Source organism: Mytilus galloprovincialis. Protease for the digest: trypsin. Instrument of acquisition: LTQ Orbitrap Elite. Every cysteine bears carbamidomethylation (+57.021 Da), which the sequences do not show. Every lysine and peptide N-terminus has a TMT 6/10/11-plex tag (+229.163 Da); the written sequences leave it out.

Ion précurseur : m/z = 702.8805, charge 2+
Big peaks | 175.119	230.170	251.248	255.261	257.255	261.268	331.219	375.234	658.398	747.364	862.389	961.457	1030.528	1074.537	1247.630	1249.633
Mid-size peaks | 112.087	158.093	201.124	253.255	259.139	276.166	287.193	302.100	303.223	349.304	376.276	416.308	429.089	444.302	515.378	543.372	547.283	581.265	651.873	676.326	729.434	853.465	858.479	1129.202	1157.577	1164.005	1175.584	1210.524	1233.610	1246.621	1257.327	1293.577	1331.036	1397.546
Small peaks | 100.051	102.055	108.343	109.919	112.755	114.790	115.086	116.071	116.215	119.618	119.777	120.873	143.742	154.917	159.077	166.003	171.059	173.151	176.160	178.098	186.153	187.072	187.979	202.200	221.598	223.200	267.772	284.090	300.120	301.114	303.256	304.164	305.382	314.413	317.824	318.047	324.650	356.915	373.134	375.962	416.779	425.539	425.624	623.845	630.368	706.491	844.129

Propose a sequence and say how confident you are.
TIVDAEGDVTR [almost certain, 99%]

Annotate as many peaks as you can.
y1: 175.119
y2: 276.166
y3: 375.234
y5: 547.283
y6: 676.326
y7: 747.364
y8: 862.389
y9: 961.457
y10: 1074.537
b1: 331.219
b2: 444.302
b3: 543.372
b4: 658.398
b5: 729.434
b6: 858.479
b8: 1030.528
y1-NH3: 158.093
y2-NH3: 259.139
a1: 303.223
a2: 416.308
a3: 515.378
int EGD-H2O: 284.090
int EGD: 302.100
int DAEG: 373.134
Imm-E: 102.055
Imm-R-NH3: 112.087
tag ion: 230.170

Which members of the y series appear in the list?
y1, y2, y3, y5, y6, y7, y8, y9 and y10.

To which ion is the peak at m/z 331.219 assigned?
Ion: b1. m/z: 331.219. Corresponds to the first residue (T), charge 1+.

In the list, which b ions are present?
b1, b2, b3, b4, b5, b6 and b8.